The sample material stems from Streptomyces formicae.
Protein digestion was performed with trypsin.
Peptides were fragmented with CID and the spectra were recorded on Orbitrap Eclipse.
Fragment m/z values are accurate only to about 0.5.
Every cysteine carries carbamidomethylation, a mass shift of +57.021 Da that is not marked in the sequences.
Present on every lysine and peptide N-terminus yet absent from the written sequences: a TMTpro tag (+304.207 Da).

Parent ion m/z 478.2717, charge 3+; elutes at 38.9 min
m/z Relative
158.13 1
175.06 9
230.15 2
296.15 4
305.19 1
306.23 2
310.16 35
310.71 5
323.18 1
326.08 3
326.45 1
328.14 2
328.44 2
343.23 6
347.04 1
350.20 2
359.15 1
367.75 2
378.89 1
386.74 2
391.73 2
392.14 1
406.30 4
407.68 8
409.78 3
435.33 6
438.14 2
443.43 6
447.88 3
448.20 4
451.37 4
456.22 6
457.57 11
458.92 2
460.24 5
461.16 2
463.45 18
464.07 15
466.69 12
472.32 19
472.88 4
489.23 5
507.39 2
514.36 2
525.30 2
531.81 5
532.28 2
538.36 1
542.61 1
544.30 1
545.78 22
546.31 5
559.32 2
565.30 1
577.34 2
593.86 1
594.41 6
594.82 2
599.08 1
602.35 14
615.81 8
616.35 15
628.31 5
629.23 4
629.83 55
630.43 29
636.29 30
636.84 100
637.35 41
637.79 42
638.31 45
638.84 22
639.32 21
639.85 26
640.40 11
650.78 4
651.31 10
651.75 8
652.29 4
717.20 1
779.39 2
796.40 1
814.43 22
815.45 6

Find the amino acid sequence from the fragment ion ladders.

Precursor neutral mass is 1431.793 Da (m/z 478.2717, charge state 3+).

Beginning at water plus a proton (19.018), read the y ions from the C-terminus:
y1 175.06: +156.04 = R
y3 343.23: +168.17 = possibly A + P
y4 456.22: +112.99 = L/I
y5 616.35: +160.13 = C(+57.02)
y7 814.43: +198.08 = possibly P + T, or V + V
Delta (MH+ - last y): 618.37 = possibly Q + W, after taking off the terminal +304.21

b ladder as read from the N-terminus, with a proton (1.007) as the base:
b1 406.30: +405.29 = T with the terminal +304.21
b2 463.45: +57.15 = G

Given the precursor mass, the b ion at 463.45 and the y ion at 814.43 break bonds that are 155.93 apart: R

Sequence with mass gaps: TGR<198.08>CL<168.17>R. Each L may be isoleucine.

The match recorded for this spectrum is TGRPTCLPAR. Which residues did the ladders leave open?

- PT: calculated 198.100, observed 198.08
- PA: calculated 168.090, observed 168.17
Calculated mass 1431.794 Da; observed 1431.793 Da.

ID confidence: very strong, 99%
Ions assigned:
175.06 y1
310.16 b3²⁺
343.23 y3
406.30 b1
407.68 y7²⁺
435.33 a2
456.22 y4
463.45 b2
472.32 prec-H2O³⁺
489.23 b6²⁺
514.36 y9²⁺
545.78 b7²⁺
594.41 b8²⁺
602.35 b3-NH3
616.35 y5
629.83 b9²⁺
814.43 y7
815.45 y7 iso1